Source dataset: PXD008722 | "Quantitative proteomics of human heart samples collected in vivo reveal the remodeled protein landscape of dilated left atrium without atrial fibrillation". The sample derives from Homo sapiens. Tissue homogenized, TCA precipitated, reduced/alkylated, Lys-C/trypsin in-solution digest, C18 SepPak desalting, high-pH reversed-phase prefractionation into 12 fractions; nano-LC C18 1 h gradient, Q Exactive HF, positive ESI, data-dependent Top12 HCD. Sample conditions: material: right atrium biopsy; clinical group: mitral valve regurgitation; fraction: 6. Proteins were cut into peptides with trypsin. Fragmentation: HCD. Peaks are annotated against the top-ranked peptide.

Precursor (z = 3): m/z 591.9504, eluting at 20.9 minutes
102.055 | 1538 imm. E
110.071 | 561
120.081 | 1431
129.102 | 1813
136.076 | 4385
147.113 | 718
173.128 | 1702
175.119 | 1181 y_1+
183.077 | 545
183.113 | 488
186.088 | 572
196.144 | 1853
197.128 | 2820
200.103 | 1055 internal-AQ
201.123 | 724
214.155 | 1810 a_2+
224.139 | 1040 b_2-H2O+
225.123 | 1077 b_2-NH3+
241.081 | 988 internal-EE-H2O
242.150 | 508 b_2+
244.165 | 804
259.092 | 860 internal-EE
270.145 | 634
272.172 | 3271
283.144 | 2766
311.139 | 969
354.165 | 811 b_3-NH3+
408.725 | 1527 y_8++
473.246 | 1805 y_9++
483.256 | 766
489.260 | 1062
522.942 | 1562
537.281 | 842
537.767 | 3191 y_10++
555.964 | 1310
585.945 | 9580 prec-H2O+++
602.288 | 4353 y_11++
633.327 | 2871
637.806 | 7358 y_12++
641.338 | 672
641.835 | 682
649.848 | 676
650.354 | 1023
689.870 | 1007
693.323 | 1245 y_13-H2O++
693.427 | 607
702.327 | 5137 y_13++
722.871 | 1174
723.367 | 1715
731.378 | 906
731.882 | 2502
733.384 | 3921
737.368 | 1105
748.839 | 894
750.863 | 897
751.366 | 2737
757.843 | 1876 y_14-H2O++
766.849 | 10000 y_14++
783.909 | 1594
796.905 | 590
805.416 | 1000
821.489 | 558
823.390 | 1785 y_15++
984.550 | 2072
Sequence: QLEEAEEEASRAQAGR (confidence 99%)
Precursor error: +0.3 ppm | Intensity explained: 49% | Bond coverage: 9 of 15 | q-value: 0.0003 | Protein: Myosin-14 (MYH14, Q7Z406)